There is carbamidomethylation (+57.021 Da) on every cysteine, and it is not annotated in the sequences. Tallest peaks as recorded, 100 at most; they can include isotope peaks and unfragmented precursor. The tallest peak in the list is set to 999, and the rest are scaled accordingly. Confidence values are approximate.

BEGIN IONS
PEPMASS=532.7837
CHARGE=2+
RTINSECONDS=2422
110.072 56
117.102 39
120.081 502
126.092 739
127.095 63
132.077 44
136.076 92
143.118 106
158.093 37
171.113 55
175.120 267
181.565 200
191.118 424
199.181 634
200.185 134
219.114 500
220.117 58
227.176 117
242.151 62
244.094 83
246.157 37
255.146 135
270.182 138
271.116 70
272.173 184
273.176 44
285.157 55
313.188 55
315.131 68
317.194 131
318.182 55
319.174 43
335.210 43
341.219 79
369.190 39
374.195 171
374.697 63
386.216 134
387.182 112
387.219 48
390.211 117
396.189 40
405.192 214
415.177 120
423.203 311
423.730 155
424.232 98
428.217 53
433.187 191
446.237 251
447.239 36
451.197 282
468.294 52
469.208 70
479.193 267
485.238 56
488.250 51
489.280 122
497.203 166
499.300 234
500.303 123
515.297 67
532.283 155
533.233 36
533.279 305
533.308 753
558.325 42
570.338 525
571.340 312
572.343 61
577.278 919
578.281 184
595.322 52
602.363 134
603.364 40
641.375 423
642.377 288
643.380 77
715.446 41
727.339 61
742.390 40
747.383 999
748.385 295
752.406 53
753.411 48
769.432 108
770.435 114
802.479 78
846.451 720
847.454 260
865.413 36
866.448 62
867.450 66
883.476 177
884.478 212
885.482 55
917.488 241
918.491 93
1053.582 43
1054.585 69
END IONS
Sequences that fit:
1) FAVK[Acetyl]MEAAR [high, 99%]
Precursor mass error: +4.1 ppm
Bonds covered: 8 of 8
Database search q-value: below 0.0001
Source protein: Flavohemoprotein (YHB1, P39676)
Residues: 222-230
Organism: Saccharomyces cerevisiae
Peaks accounted for: 120.081 -> immonium F, 126.092 -> immonium K(ac)-NH3, 127.095 -> immonium K(ac)-NH3 isotope, 143.118 -> immonium K(ac), 158.093 -> y1-NH3+, 175.120 -> y1+, 191.118 -> a2+, 219.114 -> b2+, 220.117 -> b2+ isotope, 246.157 -> y2+, 317.194 -> y3+, 318.182 -> b3+, 341.219 -> int(AVK[Acetyl]), 374.195 -> y6++, 374.697 -> y6++ isotope, 423.730 -> y7++, 424.232 -> y7++ isotope, 446.237 -> y4+, 447.239 -> y4+ isotope, 577.278 -> y5+, 578.281 -> y5+ isotope, 747.383 -> y6+, 748.385 -> y6+ isotope, 846.451 -> y7+, 847.454 -> y7+ isotope, 917.488 -> y8+, 918.491 -> y8+ isotope

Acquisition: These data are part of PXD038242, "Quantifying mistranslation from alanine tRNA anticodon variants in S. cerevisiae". This one is from Saccharomyces cerevisiae. Experimental condition: material: cells; medium: medium lacking leucine and uracil. Peptides were produced with trypsin as the protease. Data were collected with HCD fragmentation on Orbitrap Eclipse.